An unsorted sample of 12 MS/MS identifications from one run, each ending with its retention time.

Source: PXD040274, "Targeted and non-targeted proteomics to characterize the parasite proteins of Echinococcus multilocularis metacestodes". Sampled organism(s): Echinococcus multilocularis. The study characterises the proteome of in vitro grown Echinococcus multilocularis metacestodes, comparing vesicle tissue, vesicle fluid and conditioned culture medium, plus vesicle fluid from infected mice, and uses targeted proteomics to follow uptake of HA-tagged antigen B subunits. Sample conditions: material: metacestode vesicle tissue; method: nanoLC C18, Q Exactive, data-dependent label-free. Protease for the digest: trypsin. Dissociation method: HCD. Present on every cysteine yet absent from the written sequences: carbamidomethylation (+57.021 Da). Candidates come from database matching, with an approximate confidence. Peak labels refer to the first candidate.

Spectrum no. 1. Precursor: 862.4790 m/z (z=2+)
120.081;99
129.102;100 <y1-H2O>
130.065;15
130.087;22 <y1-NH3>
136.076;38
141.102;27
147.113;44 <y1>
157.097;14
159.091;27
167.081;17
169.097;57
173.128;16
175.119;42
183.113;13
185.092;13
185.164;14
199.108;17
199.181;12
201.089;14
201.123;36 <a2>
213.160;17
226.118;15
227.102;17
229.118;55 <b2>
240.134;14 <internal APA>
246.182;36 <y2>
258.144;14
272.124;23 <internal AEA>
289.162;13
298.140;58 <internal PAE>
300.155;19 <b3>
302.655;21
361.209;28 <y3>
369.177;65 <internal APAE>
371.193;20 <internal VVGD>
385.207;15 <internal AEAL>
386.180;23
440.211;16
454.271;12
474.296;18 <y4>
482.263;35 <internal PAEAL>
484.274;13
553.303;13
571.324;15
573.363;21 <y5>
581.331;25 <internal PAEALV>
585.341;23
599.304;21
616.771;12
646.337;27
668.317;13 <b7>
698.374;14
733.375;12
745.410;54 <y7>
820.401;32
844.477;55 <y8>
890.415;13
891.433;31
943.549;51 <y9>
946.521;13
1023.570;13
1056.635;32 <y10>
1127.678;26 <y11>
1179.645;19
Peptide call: IDAPAEALVVGDVIDVK
P(correct): 99%
Eluted at 42.7 min

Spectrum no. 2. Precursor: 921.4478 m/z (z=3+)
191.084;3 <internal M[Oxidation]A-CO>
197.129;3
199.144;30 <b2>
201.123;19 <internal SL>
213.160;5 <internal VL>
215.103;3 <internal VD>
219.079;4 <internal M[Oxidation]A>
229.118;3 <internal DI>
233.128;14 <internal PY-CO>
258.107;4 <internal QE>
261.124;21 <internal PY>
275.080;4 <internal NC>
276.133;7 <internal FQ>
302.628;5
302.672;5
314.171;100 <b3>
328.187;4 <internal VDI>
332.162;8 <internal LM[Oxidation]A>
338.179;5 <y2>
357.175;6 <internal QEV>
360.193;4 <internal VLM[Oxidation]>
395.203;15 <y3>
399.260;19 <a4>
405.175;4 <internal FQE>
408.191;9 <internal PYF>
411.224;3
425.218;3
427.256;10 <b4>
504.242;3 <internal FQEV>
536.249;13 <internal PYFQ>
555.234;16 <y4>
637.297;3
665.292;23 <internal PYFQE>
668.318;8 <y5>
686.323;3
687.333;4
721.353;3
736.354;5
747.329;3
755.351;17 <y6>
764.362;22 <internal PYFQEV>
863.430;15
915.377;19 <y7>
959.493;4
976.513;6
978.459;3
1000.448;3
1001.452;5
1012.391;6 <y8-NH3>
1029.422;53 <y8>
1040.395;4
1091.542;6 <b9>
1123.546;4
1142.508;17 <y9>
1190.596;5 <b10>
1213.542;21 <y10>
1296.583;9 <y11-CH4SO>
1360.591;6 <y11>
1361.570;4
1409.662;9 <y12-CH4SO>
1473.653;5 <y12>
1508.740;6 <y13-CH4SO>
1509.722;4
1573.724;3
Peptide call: VVDIPYFQEVVLM[Oxidation]AINCSLCGYR
P(correct): 99%
Eluted at 52.3 min

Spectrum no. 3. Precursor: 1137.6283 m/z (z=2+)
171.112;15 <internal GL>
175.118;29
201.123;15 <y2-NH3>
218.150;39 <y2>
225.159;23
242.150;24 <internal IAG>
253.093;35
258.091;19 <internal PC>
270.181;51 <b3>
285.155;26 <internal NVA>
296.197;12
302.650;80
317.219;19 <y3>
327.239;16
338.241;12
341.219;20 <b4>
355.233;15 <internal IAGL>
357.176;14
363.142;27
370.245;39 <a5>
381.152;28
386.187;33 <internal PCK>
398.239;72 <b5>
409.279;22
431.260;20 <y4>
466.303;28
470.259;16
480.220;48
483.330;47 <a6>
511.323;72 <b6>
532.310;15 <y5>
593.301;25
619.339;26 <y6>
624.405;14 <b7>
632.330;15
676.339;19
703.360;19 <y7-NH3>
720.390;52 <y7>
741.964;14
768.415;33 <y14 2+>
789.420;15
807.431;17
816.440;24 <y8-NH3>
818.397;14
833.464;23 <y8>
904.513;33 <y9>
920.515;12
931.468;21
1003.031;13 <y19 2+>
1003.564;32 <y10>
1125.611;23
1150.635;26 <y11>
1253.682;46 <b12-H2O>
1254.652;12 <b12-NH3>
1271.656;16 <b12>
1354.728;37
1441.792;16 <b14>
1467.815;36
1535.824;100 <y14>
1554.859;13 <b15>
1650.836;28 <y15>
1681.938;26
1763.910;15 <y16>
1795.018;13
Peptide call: GVIAGLIDPCKFVAITSTNVAK
P(correct): 99%
Eluted at 43.5 min

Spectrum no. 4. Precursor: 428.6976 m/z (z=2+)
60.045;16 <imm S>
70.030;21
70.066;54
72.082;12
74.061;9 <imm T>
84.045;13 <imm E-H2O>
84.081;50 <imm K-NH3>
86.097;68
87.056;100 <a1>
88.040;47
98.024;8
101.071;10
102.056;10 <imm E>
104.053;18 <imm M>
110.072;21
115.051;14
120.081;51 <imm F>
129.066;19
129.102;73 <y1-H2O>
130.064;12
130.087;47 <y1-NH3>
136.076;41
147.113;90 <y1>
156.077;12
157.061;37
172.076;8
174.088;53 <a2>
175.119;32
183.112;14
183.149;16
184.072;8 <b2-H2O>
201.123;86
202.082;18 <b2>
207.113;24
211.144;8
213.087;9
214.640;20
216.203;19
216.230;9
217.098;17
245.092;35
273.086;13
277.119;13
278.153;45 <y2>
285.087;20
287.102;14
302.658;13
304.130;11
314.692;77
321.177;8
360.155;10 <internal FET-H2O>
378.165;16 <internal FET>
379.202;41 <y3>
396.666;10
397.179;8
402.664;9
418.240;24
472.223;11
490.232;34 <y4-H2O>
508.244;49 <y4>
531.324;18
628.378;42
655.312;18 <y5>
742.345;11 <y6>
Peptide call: NSFETMK
P(correct): 99%
Eluted at 17.7 min

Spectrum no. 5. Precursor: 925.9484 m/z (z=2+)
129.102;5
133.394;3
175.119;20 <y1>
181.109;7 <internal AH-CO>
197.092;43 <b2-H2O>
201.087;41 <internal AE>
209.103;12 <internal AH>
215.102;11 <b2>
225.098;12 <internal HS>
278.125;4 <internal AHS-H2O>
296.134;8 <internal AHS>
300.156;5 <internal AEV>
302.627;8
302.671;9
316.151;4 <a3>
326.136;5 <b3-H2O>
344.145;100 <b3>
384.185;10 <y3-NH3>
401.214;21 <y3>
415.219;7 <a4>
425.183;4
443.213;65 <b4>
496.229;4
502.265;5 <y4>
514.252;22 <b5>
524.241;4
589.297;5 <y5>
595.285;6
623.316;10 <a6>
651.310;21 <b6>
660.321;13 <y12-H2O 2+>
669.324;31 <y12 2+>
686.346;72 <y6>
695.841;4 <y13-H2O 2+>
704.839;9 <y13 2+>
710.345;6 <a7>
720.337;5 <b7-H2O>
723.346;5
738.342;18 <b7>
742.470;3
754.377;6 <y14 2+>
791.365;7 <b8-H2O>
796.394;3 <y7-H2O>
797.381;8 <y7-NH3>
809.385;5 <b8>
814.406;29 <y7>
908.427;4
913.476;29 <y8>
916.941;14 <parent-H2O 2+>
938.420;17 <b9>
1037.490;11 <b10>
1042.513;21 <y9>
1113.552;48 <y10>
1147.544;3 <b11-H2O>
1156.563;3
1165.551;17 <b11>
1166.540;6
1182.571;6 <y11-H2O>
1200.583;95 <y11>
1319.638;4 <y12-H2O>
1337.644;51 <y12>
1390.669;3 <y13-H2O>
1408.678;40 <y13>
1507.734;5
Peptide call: [Acetyl]-TAEVAHSAEVQPSTPER
P(correct): 99%
Eluted at 23.1 min

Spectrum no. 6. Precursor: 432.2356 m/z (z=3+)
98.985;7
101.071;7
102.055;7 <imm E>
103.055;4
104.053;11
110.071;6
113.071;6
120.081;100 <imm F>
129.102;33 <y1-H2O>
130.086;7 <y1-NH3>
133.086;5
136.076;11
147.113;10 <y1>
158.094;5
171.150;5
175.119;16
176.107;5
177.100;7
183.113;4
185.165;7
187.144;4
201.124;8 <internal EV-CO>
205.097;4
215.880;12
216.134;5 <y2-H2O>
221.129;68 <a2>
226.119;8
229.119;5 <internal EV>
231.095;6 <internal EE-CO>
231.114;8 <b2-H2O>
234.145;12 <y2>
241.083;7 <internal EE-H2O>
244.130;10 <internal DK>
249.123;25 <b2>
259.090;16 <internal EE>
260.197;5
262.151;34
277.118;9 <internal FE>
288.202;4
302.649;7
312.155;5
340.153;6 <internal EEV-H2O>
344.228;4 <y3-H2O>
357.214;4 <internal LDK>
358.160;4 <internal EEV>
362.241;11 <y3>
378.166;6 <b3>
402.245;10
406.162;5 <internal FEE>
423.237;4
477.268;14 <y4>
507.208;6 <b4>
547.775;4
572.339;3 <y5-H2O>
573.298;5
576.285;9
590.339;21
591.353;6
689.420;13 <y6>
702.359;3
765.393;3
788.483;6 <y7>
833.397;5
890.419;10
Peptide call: TFEEVVLDKSK
P(correct): 99%
Eluted at 25.8 min

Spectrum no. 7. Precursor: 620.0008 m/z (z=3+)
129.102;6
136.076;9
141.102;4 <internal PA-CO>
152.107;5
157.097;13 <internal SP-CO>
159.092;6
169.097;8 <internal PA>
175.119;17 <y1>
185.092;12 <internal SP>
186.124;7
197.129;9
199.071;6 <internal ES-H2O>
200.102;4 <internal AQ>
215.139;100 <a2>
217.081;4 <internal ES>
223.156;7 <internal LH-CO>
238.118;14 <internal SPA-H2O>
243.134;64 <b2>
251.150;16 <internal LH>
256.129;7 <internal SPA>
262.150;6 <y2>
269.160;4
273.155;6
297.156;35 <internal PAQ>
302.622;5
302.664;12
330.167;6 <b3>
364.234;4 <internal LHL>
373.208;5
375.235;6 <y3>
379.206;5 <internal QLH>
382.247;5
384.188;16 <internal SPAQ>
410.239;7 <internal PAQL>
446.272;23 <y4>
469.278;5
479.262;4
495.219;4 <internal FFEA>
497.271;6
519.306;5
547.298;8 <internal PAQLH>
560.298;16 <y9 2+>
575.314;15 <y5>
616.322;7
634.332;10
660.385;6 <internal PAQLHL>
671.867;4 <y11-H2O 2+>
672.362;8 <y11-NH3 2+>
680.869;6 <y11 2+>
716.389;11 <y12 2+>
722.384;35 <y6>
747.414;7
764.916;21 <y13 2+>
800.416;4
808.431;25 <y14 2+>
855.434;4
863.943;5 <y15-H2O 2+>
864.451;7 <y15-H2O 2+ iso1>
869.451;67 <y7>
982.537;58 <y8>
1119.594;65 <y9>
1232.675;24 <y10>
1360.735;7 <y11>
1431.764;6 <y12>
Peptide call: LESPAQLHLFFEALSR
P(correct): 99%
Eluted at 44.6 min

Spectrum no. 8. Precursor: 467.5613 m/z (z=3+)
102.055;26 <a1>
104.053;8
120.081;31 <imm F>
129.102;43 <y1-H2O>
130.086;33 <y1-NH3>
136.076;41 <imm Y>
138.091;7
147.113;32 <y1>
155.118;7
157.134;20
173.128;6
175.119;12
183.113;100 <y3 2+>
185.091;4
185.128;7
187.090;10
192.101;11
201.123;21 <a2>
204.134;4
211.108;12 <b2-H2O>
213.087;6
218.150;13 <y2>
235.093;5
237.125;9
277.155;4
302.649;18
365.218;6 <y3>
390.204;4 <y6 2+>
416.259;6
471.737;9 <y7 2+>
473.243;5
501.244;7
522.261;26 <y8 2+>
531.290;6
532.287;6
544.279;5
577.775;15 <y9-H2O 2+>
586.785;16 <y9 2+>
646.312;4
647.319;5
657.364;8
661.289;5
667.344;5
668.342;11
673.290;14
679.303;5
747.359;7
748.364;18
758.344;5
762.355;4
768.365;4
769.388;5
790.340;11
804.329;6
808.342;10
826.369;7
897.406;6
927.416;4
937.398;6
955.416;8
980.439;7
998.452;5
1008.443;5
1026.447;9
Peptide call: EVETYREEFAK
P(correct): 99%
Further peaks fit a co-eluting peptide: ALTDDLQR (2+), giving y1 175.119, b2 185.128, y3 416.259, y4 531.290, y5 646.312, y6 747.359
Eluted at 21.0 min

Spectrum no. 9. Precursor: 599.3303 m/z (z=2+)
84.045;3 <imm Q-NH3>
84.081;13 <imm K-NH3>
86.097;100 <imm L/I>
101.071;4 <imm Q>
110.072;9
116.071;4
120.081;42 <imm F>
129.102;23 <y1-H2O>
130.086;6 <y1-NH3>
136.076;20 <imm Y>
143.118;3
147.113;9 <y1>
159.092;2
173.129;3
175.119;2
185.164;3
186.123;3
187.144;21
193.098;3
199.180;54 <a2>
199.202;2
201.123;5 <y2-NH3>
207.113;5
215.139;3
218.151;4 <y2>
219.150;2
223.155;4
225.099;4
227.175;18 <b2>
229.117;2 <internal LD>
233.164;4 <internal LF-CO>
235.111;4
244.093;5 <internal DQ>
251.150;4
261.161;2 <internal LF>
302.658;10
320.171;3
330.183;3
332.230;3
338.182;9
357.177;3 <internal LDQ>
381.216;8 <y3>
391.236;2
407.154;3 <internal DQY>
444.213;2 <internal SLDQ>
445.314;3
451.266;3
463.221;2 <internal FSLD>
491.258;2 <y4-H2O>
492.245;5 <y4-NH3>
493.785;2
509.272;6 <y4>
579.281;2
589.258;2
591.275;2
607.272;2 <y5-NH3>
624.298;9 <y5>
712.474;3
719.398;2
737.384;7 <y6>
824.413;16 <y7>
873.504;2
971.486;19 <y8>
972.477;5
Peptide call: LLFSLDQYAK
P(correct): 99%
Eluted at 37.8 min

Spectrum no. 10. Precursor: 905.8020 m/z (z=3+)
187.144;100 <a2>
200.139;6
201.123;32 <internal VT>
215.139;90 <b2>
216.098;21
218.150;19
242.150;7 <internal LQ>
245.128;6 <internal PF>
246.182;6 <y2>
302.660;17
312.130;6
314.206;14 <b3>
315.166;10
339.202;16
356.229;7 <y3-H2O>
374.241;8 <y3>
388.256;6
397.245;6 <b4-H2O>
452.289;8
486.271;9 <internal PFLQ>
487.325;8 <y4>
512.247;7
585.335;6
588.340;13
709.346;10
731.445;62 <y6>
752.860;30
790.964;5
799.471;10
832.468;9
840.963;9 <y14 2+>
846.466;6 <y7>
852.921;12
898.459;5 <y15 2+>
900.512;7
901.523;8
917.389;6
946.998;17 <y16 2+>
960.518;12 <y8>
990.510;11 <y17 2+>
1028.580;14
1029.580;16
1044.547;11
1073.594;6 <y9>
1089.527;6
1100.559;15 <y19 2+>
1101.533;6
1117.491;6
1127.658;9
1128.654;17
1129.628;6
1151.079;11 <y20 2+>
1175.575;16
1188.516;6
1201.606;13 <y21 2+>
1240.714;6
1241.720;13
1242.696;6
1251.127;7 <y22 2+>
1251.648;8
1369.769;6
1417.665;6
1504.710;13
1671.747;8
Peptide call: TLVTTGYSPDHEVNKINDPFLQVK
P(correct): 99%
Eluted at 34.0 min

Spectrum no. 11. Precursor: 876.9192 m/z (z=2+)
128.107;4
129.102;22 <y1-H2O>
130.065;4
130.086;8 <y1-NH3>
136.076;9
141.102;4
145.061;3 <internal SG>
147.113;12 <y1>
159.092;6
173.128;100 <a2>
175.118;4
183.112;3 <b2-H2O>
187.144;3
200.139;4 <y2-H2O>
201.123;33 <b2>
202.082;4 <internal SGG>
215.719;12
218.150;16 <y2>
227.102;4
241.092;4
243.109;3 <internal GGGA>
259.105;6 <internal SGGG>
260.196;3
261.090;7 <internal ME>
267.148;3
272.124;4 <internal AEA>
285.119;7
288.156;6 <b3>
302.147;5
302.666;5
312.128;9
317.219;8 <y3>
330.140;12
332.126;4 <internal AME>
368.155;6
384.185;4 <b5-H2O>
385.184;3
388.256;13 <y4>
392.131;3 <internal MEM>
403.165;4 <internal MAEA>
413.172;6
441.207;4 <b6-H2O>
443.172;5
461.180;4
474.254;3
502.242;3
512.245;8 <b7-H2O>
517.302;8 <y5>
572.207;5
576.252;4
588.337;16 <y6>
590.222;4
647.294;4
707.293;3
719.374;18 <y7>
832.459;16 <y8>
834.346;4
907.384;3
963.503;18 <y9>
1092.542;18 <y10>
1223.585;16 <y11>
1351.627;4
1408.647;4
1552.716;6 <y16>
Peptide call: TVSGGGAMEMLMAEAVAK
P(correct): 99%
Eluted at 42.1 min

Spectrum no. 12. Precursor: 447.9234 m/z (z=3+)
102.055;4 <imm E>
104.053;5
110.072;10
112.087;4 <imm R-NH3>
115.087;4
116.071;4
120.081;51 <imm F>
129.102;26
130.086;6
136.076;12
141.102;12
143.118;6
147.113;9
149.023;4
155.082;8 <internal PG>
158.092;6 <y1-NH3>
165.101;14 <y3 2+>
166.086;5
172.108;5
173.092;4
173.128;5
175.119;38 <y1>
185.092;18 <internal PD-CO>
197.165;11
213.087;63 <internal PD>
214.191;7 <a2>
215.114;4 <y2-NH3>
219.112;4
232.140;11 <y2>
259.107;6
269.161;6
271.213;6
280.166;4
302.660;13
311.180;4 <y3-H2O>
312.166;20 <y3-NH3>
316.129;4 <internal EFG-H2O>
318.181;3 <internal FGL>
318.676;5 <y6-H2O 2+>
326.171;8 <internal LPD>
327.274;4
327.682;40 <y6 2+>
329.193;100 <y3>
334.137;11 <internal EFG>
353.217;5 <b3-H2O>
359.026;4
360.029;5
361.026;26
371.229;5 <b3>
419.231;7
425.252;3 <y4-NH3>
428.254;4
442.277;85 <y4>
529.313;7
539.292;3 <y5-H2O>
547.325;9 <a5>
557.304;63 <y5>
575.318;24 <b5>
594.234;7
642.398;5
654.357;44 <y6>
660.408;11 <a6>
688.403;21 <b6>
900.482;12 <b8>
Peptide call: KIEFGLPDLPGR
P(correct): 99%
Eluted at 35.1 min